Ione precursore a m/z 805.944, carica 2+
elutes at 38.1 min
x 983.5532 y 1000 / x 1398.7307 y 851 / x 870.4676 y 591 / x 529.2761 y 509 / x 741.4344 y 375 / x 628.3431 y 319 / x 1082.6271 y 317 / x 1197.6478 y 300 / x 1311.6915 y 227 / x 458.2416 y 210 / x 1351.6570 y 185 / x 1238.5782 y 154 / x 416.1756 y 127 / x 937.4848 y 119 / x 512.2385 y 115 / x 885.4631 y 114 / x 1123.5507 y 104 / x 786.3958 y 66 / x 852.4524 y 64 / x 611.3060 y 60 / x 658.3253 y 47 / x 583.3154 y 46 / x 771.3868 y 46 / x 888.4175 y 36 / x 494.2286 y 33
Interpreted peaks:
ion	m/z
y4	458.2416
y5 +A	529.2761
y6 +V	628.3431
y7 +L	741.4344
y11	1197.6478
y12 +N	1311.6915
y13 +S	1398.7307
b8	870.4676
b9 +L	983.5532
b10 +V	1082.6271
b5-NH3	512.2385
b6-NH3	611.3060
b8-H2O	852.4524
Peptide: LVSNDVLELVAPDAR (prob. 99%)
PTMs: none
Matched intensity: 82%
Backbone bonds with an ion: 7 of 14
Residues the ladder does not order: L1-V2, D5-E8, P12-R15

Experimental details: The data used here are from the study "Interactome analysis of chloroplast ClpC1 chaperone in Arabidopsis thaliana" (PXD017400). Sample species: Arabidopsis thaliana. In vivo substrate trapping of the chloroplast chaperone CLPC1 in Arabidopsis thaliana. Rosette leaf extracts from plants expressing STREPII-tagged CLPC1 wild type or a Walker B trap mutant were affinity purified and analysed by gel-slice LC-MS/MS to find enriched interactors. Experimental condition: material: rosette leaf, StrepTactin affinity eluate. Protease for the digest: trypsin. MS instrument: Q Exactive.